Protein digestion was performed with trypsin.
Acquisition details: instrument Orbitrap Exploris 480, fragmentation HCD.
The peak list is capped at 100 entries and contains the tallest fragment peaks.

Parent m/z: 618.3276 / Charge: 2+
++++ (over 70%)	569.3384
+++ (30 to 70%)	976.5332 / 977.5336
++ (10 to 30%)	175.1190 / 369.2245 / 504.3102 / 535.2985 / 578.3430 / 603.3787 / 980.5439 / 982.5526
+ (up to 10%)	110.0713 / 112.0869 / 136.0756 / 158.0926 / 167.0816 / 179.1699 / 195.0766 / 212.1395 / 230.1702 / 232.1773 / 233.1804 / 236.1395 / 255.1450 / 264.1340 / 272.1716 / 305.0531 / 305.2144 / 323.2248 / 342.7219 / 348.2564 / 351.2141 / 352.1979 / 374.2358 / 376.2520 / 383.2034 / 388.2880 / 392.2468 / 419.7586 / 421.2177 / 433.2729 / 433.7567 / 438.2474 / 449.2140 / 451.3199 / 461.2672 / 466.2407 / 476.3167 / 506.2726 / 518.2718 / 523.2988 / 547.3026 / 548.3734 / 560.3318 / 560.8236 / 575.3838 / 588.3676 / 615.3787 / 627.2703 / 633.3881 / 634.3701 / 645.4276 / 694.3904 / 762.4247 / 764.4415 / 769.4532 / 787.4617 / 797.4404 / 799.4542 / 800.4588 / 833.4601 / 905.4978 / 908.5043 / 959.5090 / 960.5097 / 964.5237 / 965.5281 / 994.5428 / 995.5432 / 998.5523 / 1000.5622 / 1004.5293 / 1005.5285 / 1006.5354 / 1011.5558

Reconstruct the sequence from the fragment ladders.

Precursor m/z 618.3276 at 2+ works out to 1234.641 Da neutral mass.

y series, read from the C-terminus, beginning at water plus a proton (19.018):
y1 175.1190: +156.1012 = R
y2 272.1716: +97.0526 = P
y3 369.2245: +97.0529 = P
Subtract the last y ion from the whole peptide (MH+): 866.42 = a gap, left open

The b ladder begins at 1.007 (a proton) and is read from the N-terminus:
b1 376.2520: +375.2447 = A with the terminal +304.21
b2 504.3102: +128.0582 = Q
b3 603.3787: +99.0685 = V

Between the cleavages of b 603.3787 and y 369.2245, by the precursor mass: 264.05 = a gap, left open

The steps fix (tmtpro)-AQV[264.05]PPR, where a mass stands for residues that they leave open.

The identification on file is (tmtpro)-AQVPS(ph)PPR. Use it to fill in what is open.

264.05 = PS(ph) (calculated 264.051)
Total: 1234.640 Da calculated, 1234.641 Da from the precursor.

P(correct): 99%
Annotated peaks:
175.1190 → y1+
272.1716 → y2+
369.2245 → y3+
376.2520 → b1+
504.3102 → b2+
603.3787 → b3+
158.0926 → y1-NH3+
255.1450 → y2-NH3+
351.2141 → y3-H2O+
352.1979 → y3-NH3+
438.2474 → y4-H3PO4+
535.2985 → y5-H3PO4+
634.3701 → y6-H3PO4+
762.4247 → y7-H3PO4+
769.4532 → b5-H3PO4+
348.2564 → a1+
476.3167 → a2+
575.3838 → a3+
569.3384 → p-H3PO4++
112.0869 → R-NH3 immonium
305.2144 → whole tag